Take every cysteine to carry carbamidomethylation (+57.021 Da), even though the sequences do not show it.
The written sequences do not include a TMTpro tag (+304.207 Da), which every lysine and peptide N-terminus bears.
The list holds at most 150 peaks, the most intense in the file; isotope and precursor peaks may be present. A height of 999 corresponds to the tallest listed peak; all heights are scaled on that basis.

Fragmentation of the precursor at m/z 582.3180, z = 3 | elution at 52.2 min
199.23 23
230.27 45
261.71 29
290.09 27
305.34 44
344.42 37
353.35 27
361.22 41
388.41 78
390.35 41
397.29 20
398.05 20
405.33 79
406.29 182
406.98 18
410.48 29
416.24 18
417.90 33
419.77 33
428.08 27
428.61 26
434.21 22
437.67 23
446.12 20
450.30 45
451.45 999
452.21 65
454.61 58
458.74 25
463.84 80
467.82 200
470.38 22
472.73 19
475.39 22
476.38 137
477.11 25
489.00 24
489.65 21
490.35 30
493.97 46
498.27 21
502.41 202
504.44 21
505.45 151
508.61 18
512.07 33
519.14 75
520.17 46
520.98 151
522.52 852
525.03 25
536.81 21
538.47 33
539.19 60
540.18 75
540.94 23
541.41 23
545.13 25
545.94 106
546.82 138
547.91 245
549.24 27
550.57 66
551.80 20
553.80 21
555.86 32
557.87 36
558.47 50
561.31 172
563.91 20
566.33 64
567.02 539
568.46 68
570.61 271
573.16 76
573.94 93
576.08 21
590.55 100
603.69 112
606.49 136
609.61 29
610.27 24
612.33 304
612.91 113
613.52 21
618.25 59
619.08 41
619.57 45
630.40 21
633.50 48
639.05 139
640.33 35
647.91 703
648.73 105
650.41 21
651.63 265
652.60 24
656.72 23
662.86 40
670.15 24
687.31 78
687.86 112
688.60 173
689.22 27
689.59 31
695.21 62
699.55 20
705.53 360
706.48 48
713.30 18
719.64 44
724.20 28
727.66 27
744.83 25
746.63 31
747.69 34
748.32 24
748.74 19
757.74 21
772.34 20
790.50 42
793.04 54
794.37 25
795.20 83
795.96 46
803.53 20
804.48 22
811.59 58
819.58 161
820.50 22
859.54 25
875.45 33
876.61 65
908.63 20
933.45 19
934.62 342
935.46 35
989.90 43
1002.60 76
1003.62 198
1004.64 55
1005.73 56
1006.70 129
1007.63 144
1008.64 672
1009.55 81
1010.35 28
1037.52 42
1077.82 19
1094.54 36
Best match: TVTVNDCEAK
Confidence: 99%
Competing matches: none
Elemental formula: C61[13C]14H127N15[15N]4O25S
Precursor mass error: -0.0 ppm
Intensity explained: 44%
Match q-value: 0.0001
Protein match: Sodium- and chloride-dependent GABA transporter 3 (Slc6a11, P31650)
Position in protein: 601-610
Protein's organism: Mus musculus
Neutral mass: 1743.932 Da
Residues whose order the peaks leave open: T1-V2
Explained peaks:
406.29	b1 or y4^2+
451.45	y1
467.82	b6^2+
505.45	b2
520.98	y6^2+
522.52	y2
547.91	b7^2+
570.61	y7^2+
603.69	b8-H2O^2+
606.49	b3
612.33	b8^2+
639.05	b9-H2O^2+
647.91	b9^2+
651.63	y3
652.60	y3 M+1
705.53	b4
706.48	b4 M+1
811.59	y4
819.58	b5
820.50	b5 M+1
934.62	b6
935.46	b6 M+1

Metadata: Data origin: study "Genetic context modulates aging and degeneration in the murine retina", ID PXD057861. Organism: Mus musculus. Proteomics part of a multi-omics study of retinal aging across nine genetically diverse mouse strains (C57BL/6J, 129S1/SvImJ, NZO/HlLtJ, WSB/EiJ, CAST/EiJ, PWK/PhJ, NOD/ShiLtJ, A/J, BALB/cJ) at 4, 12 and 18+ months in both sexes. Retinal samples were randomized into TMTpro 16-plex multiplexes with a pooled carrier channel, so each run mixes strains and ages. Recorded for this sample: material: retina; mixed conditions: nine mouse strains at 4, 12 and 18 months, both sexes, plus pooled carrier channel. The sample was digested using trypsin. Note that the data were acquired on Orbitrap Eclipse with CID fragmentation. Fragments were measured at unit resolution, so match them within 0.5 m/z.